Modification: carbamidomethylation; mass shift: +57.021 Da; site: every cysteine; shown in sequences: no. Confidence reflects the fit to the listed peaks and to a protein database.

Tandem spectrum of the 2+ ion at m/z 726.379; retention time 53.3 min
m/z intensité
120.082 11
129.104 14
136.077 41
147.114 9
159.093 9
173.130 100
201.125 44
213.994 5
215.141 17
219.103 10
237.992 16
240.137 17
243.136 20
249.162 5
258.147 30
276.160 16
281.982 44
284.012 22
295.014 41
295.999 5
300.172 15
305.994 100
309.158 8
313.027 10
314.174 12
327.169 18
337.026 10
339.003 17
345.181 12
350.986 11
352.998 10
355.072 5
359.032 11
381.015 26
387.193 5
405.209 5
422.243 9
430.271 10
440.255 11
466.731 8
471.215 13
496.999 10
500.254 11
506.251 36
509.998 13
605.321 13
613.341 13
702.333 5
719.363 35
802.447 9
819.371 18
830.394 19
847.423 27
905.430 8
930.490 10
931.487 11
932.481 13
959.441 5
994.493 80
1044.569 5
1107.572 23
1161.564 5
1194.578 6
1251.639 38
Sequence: SLGSLFQNVTEEK
Certainty: 99%
Intensity explained: 47% | Bond coverage: 10 of 12 | Organism: Homo sapiens | Precursor neutral mass: 1450.743 Da
Peaks accounted for: 120.082 is immonium F; 129.104 is y1-H2O; 147.114 is y1; 173.130 is a2; 201.125 is b2; 240.137 is b3-H2O; 258.147 is b3; 276.160 is y2; 327.169 is b4-H2O; 345.181 is b4; 387.193 is y3-H2O; 405.209 is y3; 440.255 is b5-H2O; 506.251 is y4; 605.321 is y5; 702.333 is y6-NH3; 719.363 is y6; 830.394 is b8-NH3; 847.423 is b8; 994.493 is y8; 1107.572 is y9; 1251.639 is y11

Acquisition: Sampled organism(s): Homo sapiens. Note that fragmentation was by HCD.